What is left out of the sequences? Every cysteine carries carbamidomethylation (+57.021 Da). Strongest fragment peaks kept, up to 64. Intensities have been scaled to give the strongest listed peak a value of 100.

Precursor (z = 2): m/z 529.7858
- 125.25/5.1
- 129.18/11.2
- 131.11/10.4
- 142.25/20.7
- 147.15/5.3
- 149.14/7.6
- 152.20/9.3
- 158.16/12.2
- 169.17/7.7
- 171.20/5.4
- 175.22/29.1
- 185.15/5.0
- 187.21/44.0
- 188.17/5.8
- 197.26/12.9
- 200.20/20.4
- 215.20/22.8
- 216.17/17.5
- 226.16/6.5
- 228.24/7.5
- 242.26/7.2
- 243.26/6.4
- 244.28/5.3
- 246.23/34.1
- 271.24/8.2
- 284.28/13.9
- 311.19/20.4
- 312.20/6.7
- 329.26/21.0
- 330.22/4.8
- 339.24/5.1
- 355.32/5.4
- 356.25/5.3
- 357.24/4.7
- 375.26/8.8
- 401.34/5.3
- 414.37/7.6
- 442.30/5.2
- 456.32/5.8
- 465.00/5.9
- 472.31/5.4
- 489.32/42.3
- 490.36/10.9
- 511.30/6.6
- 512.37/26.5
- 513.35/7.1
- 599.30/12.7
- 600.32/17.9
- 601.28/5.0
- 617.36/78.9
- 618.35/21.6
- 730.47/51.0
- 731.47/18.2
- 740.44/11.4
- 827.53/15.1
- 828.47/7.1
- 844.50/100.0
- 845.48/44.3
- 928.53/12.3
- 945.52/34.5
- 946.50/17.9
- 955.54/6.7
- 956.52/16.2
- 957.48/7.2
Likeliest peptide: LTNLQNEAR (confidence 99%)
Modifications: none
Elemental formula: C43H75N15O16
Monoisotopic mass: 1057.5516 Da
Precursor mass error: +5.1 ppm
Matched intensity: 69%
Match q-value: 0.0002
Observed mass: 1057.557 Da
Order taken from the database: none
Peak labels:
844.50  y7
617.36  y5
730.47  y6
845.48  y7 isotope
187.21  a2
489.32  y4
945.52  y8
246.23  y2
175.22  y1
215.20  b2
618.35  y5 isotope
329.26  b3
311.19  b3-H2O
731.47  y6 isotope
600.32  y5-NH3
946.50  y8 isotope
827.53  y7-NH3
197.26  b2-H2O
599.30  y5-H2O
928.53  y8-NH3
158.16  y1-NH3
490.36  y4 isotope
375.26  y3
228.24  y2-H2O
828.47  y7-NH3 isotope
472.31  y4-NH3
442.30  b4
601.28  y5-NH3 isotope

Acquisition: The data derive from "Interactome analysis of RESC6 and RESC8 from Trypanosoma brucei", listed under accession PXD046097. The sample material stems from Trypanosoma brucei. Digested with trypsin. The spectra come from Orbitrap Fusion Lumos, and fragmentation was by HCD. Fragment tolerance: 0.5 m/z.